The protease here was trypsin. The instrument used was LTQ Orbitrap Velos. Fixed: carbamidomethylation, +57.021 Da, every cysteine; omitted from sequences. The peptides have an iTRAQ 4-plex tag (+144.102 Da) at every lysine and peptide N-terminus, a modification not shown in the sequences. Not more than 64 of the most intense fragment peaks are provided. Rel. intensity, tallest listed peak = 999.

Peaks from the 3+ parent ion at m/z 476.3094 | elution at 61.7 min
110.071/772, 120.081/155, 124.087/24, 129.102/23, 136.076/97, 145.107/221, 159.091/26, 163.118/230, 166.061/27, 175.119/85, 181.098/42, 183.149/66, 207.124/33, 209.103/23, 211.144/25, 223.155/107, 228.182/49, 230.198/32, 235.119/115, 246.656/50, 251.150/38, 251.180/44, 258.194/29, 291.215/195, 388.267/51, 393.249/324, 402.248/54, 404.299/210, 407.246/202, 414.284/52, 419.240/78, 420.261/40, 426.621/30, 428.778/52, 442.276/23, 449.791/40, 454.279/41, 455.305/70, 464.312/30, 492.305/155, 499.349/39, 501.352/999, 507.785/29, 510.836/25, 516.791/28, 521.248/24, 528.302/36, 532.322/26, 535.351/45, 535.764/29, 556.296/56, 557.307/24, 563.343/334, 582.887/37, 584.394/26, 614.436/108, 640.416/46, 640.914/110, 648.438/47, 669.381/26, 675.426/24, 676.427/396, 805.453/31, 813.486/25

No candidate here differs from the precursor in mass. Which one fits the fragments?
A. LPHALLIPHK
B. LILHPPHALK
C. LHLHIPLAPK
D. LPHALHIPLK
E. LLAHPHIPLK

D, which is LPHALHIPLK.

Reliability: high, 99%
Fragment annotation: 291.215: y1; 404.299: y2; 501.352: y3; 251.180: y3++; 614.436: y4; 258.194: b1; 492.305: b3; 246.656: b3++; 563.343: b4; 676.427: b5; 813.486: b6; 407.246: b6++; 230.198: a1; 464.312: a3; 535.351: a4; 183.149: IP-CO internal; 207.124: PH-CO internal; 209.103: HA internal; 211.144: IP internal; 223.155: LH-CO internal; 235.119: PH internal; 251.150: LH internal; 419.240: PHAL internal; 556.296: PHALH internal; 669.381: PHALHI internal; 110.071: imm H